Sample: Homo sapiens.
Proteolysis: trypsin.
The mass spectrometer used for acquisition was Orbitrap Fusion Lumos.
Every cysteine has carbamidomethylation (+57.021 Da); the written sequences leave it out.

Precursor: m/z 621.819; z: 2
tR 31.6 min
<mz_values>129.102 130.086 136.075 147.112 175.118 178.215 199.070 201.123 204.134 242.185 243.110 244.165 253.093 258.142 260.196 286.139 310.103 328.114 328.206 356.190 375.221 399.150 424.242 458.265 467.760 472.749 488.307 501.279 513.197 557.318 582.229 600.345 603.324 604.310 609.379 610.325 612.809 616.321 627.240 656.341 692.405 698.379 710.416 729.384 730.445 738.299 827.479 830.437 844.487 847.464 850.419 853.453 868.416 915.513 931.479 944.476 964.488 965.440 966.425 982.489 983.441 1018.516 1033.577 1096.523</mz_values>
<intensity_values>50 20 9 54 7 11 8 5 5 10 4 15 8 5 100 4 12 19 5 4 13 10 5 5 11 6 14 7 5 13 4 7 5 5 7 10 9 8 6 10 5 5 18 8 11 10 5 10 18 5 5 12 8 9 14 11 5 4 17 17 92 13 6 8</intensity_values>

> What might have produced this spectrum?
[-17.0265]-QSEANNKLDIK [very high, 99%]

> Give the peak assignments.
147.11,y1
260.20,y2
375.22,y3
488.31,y4
730.45,y6
844.49,y7
458.27,y8²⁺
199.07,b2
328.11,b3
399.15,b4
513.20,b5
627.24,b6
868.42,b8
983.44,b9
1096.52,b10
129.10,y1-H2O
130.09,y1-NH3
242.19,y2-H2O
310.10,b3-H2O
738.30,b7-NH3
965.44,b9-H2O
612.81,precursor-H2O²⁺

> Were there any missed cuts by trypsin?
It contains 1, located after K7.

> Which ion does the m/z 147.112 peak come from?
That peak, m/z 147.112, is y1: the last residue (K), charge 1+.

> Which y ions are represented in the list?
y1, y2, y3, y4, y6, y7 and y8.

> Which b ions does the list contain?
b2, b3, b4, b5, b6, b8, b9 and b10.